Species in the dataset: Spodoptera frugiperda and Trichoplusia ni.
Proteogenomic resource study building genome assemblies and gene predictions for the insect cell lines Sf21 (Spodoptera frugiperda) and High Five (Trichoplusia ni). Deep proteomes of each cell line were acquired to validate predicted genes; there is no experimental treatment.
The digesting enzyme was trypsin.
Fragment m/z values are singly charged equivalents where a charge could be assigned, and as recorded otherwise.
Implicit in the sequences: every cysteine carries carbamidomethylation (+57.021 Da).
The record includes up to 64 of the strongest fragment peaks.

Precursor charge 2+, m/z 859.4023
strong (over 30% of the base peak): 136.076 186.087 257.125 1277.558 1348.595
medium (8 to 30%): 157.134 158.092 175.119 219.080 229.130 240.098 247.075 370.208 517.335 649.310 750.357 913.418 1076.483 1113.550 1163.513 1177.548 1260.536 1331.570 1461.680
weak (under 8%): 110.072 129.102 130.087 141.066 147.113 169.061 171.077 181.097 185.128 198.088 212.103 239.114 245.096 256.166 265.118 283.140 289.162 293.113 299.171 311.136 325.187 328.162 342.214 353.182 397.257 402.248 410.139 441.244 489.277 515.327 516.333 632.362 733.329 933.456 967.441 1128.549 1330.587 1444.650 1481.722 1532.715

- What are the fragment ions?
  imm. Y = 136.076 | internal AI-CO = 157.134 | a2 = 158.092 | b2-NH3 = 169.061 | y1 = 175.119 | internal AI = 185.128 | b2 = 186.087 | a3 = 229.130 | b3-H2O = 239.114 | b3-NH3 = 240.098 | internal AAI = 256.166 | b3 = 257.125 | internal YT = 265.118 | y2 = 289.162 | internal IAN = 299.171 | a4 = 342.214 | b4-NH3 = 353.182 | b4 = 370.208 | y3 = 402.248 | b5 = 441.244 | y4 = 489.277 | y5 = 649.310 | y6-NH3 = 733.329 | y6 = 750.357 | y7 = 913.418 | y8 = 1076.483 | y9 = 1163.513 | y10-NH3 = 1260.536 | y10 = 1277.558 | y11-H2O = 1330.587 | y11-NH3 = 1331.570 | y11 = 1348.595 | y12-NH3 = 1444.650 | y12 = 1461.680 | y13 = 1532.715

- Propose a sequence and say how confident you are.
  NAAIANSYYTCSLNR - almost certain, 99%

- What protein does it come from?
  Beta-ureidopropionase (LOC118273984, A0A9R0DC17, Spodoptera frugiperda), residues 270 to 284.

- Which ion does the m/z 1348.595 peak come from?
  The ion at m/z 1348.595 is y11, corresponding to the last 11 residues (ANSYYTCSLNR), charge 1+.

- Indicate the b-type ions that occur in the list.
  b2, b3, b4 and b5.

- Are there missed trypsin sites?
  Zero missed sites.